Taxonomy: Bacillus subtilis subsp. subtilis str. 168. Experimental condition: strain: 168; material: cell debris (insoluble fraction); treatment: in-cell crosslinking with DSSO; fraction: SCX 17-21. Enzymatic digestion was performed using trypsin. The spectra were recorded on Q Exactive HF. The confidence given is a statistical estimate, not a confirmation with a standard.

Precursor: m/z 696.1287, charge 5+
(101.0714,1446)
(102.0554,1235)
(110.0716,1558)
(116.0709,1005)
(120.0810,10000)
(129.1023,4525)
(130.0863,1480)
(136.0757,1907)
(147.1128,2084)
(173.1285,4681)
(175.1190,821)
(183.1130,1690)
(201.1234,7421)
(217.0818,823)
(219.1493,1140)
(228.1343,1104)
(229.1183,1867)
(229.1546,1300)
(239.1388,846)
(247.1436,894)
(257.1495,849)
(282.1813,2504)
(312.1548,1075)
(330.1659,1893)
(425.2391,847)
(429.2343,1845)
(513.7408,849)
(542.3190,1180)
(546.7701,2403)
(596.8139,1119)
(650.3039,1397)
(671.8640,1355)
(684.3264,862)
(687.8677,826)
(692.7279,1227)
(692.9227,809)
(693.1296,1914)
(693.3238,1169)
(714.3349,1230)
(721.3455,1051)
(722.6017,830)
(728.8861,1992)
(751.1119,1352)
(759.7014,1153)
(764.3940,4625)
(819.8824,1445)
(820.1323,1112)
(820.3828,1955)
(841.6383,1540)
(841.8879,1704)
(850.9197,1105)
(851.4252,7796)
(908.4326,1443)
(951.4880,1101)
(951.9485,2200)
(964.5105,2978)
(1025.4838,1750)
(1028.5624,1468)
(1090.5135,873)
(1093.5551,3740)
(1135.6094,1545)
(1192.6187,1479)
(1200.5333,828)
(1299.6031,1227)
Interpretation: LSEM(ox)NPDHIFVQFSDDENADKPDALKDLEK
How sure: fairly confident, 90%
PTMs: oxidation on M4
Error: -0.5 ppm
Matched intensity: 55%
Bonds covered: 12 of 29
Taxon: Bacillus subtilis
Precursor neutral mass: 3475.607 Da
Residues the ladder does not order: L1-S2, M4-F10, D16-E17, A19-K21, P22-E29
Ions assigned: immonium Q 101.0714, immonium E 102.0554, immonium H 110.0716, immonium F 120.0810, y1-H2O 129.1023, y1-NH3 130.0863, y1 147.1128, a2 173.1285, b2-H2O 183.1130, b2 201.1234, int(SE) 217.0818, int(FV-CO) 219.1493, int(VQ) 228.1343, int(DL) 229.1183, int(FV) 247.1436, b3-H2O 312.1548, b3 330.1659, b11^2+ 650.3039, y12^2+ 671.8640, prec-NH3^5+ 692.7279, prec-NH3^5+ isotope 692.9227, prec-NH3^5+ 2nd isotope 693.1296, prec-NH3^5+ 3rd isotope 693.3238, b12^2+ 714.3349, y13^2+ 728.8861, y20^3+ 759.7014, y15^2+ 850.9197, y16^2+ 908.4326, y17^2+ 951.9485, y18^2+ 1025.4838, y9 1028.5624, b10 1200.5333, b11 1299.6031